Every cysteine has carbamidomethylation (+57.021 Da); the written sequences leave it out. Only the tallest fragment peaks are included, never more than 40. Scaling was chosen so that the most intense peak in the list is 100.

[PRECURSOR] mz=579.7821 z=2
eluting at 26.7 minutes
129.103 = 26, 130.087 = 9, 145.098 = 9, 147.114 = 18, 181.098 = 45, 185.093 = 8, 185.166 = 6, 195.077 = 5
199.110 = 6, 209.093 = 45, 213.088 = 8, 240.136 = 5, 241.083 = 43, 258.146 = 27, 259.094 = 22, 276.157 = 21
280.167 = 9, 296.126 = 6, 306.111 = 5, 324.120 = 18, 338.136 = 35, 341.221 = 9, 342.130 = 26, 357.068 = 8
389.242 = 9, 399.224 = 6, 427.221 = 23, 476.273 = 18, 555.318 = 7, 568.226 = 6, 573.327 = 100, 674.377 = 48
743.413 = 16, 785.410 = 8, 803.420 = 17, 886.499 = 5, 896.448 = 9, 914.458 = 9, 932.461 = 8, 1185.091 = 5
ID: EPEETPSIEK (confidence 0.99)
Modifications: none | Chemical formula: C49H79N11O21 | Theoretical neutral mass: 1157.5452 Da | Precursor error: +3.8 ppm | Matched intensity: 73% | Organism: Homo sapiens | Stretches of unproven order: E1-P2
Fragment assignments: 129.103 y1-H2O+; 130.087 y1-NH3+; 147.114 y1+; 185.093 int. PS; 199.110 a2+; 209.093 b2-H2O+; 241.083 int. EE-H2O; 258.146 y2-H2O+; 259.094 int. EE; 276.157 y2+; 338.136 b3-H2O+; 389.242 y3+; 399.224 int. TPSI; 427.221 int. PSIE; 476.273 y4+; 555.318 y5-H2O+; 568.226 b5-H2O+; 573.327 y5+; 674.377 y6+; 785.410 y7-H2O+; 803.420 y7+; 914.458 y8-H2O+; 932.461 y8+

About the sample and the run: This one is from Homo sapiens. The data were collected using HCD fragmentation.